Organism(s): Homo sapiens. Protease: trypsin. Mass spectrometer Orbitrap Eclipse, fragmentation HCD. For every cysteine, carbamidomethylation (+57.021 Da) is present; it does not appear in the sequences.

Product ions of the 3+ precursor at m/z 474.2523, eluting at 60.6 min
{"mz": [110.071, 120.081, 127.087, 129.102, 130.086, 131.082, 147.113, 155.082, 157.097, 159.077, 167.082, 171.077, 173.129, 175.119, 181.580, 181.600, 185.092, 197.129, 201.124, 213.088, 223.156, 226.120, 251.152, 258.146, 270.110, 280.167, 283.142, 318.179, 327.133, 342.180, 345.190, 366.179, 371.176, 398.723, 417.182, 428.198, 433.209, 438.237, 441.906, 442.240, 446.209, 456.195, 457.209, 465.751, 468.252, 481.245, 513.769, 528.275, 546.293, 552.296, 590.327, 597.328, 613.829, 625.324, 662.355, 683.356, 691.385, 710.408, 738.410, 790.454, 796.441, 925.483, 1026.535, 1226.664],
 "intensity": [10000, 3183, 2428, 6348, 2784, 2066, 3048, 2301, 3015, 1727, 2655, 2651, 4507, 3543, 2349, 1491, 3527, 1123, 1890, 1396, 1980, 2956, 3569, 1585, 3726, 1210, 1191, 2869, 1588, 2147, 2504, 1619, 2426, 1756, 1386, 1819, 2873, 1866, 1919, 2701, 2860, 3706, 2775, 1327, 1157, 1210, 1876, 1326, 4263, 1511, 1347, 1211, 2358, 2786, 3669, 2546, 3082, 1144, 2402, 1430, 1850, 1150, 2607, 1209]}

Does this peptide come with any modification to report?
The answer is no.

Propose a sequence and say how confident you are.
PPSLTELHLDGNK
Reliability: 99%

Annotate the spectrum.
[(147.113, "y1"), (131.082, "y2++"), (318.179, "y3"), (433.209, "y4"), (546.293, "y5"), (683.356, "y6"), (342.180, "y6++"), (796.441, "y7"), (398.723, "y7++"), (925.483, "y8"), (1026.535, "y9"), (513.769, "y9++"), (613.829, "y11++"), (662.355, "y12++"), (441.906, "y12+++"), (625.324, "b6"), (738.410, "b7"), (438.237, "b8++"), (552.296, "b10++"), (129.102, "y1-H2O"), (130.086, "y1-NH3"), (597.328, "a6"), (468.252, "precursor-H2O+++"), (366.179, "internal HLD"), (481.245, "internal TELH"), (528.275, "internal PSLTE"), (110.071, "Imm-H"), (442.240, "y12+++ isotope")]